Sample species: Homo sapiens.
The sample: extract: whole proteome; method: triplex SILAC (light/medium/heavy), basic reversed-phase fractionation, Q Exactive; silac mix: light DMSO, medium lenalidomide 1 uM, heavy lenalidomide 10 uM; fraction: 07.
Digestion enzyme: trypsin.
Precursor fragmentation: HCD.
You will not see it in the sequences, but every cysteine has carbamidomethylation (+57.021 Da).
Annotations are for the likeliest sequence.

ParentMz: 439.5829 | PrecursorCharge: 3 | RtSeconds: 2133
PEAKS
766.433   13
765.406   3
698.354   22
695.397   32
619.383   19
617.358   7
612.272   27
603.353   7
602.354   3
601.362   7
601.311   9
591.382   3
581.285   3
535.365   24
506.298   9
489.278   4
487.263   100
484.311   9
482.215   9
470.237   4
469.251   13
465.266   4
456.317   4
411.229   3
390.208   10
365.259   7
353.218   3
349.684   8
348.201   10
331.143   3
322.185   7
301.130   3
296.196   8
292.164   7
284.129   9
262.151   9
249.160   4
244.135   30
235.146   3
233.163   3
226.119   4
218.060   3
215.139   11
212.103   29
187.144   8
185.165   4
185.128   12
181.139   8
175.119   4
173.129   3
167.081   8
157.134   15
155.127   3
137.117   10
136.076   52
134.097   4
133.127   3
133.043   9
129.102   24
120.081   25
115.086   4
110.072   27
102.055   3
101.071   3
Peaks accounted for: y1 +R 175.12, y2 +S 262.15, y3 +Q 390.21, y4 +P 487.26, y4(2+) 244.14, y5 +N 601.31, y6 +P 698.35, y6(2+) 349.68, b2 +YK 292.16, b4 +TI 506.30, b5 +L 619.38, y4-H2O 469.25, y4-NH3 470.24, b4-NH3 489.28, b5-NH3 602.35, int(TI-CO) 187.14, int(PN) 212.10, int(TI) 215.14, int(PQ) 226.12, int(KTIL) 456.32, imm. Q 101.07, imm. Y 136.08
Best candidate: YKTILPNPQSR (99%)
Mods: none
Calculated mass: 1315.7248 Da
Explained intensity: 49%
From protein: Tyrosine-protein phosphatase non-receptor type 7 (PTPN7, P35236)
Position in protein: 125-135
Organism: Homo sapiens
Measured neutral mass: 1315.727 Da
Order taken from the database: Y1-K2, T3-I4